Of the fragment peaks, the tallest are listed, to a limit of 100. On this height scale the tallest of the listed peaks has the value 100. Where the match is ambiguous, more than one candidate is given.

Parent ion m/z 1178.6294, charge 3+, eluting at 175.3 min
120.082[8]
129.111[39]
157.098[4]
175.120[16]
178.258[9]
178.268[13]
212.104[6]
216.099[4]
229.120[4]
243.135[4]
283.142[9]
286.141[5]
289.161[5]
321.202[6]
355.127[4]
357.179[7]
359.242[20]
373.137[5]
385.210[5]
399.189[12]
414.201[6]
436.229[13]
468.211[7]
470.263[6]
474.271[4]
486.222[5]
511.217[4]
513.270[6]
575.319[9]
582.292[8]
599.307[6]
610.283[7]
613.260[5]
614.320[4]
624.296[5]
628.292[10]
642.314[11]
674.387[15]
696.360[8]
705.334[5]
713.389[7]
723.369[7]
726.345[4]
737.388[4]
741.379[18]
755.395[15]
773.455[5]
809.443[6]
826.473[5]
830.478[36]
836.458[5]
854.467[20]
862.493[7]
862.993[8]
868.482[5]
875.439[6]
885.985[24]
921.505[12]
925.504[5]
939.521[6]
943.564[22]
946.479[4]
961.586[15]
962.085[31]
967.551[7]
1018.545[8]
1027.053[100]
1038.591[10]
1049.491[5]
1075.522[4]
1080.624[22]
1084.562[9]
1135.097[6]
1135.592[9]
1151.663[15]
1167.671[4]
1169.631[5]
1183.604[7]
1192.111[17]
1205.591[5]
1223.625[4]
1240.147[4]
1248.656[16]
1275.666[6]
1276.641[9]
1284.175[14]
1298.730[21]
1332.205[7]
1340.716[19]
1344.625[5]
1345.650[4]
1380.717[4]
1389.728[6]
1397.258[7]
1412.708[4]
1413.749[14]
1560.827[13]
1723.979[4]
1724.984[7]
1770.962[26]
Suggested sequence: VGVEGADLILAINTDPNAPIFDFAHLGVVTDAIR
How sure: secure
Modifications: none; Molecular formula: C160H253N41O49; Precursor error: +2.8 ppm; Explained intensity: 64%; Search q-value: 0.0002; Organism: Rhizobium etli; Measured neutral mass: 3532.866 Da; Order not fixed by the main ion series: V1-G2, V3-E4, G5-A6, P16-N17, P19-I20, F23-A24, A32-I33
Peaks accounted for: y1 175.120 | y3 359.242 | y4 474.271 | y5 575.319 | y6 674.387 | y7 773.455 | y8 830.478 | y9 943.564 | y10 1080.624 | y12 1298.730 | y13 1413.749 | y14 1560.827 | y16 1770.962 | y16^2+ 885.985 | y17^2+ 921.505 | y19^2+ 1027.053 | y20^2+ 1084.562 | y21^2+ 1135.097 | y22^2+ 1192.111 | y23^2+ 1248.656 | y24^2+ 1284.175 | y25^2+ 1340.716 | y26^2+ 1397.258 | b2 157.098 | b4 385.210 | b6 513.270 | b7 628.292 | b8 741.379 | b9 854.467 | b10 967.551 | b11 1038.591 | b12 1151.663 | y19-NH3^2+ 1018.545 | y22-NH3^2+ 1183.604 | y23-NH3^2+ 1240.147 | y24-NH3^2+ 1275.666 | y25-NH3^2+ 1332.205 | b7-H2O 610.283 | b8-H2O 723.369 | b9-H2O 836.458 | a8 713.389 | a9 826.473 | internal PN 212.104 | internal NT 216.099 | internal VE 229.120 | internal PNA 283.142 | internal GVE 286.141 | internal VEGA 357.179 | internal EGAD 373.137 | F immonium 120.082 | y21^2+ iso1 1135.592

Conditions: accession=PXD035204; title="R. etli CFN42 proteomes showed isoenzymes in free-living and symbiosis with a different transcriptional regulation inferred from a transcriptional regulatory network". Sample: Rhizobium etli CFN 42. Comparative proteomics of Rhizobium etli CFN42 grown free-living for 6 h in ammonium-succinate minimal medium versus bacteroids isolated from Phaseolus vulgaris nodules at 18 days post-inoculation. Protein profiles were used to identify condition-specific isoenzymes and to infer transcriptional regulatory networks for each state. Sample conditions: strain: CFN42; material: bacteroids from root nodules; setting: symbiosis with Phaseolus vulgaris; time: 18 days post-inoculation. Proteins were cut into peptides with trypsin. Instrument = LTQ; fragmentation = HCD.